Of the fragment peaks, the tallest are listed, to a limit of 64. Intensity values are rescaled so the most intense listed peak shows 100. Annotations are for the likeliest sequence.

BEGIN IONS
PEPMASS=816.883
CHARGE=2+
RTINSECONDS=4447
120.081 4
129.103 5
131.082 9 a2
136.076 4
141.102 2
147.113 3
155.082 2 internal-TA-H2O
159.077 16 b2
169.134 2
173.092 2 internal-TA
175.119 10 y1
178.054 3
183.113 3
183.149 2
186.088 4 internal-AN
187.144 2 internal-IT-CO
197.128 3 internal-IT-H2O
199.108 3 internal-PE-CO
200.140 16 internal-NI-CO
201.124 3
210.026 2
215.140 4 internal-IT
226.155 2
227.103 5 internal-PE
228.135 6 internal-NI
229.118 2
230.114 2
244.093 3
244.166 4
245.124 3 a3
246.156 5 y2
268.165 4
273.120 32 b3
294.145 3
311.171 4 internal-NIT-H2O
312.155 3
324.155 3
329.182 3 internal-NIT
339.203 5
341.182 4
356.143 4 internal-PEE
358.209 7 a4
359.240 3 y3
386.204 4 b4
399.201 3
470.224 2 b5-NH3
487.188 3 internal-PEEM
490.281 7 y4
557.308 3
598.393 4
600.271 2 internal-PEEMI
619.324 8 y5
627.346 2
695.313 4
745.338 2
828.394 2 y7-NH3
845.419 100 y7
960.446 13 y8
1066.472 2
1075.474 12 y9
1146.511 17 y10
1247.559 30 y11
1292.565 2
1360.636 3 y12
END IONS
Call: SANITADDPEEMIAR
Confidence: 99%
Modifications: none | Calculated mass: 1631.7461 Da | Share of listed intensity explained: 79% | Bonds covered: 12 of 14 | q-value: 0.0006 | Measured neutral mass: 1631.751 Da

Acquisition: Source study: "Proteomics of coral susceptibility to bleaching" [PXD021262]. Experimental condition: organism: Montipora capitata; material: coral tissue and skeletal matrix. Proteins were digested with trypsin. Acquisition: HCD on Q Exactive.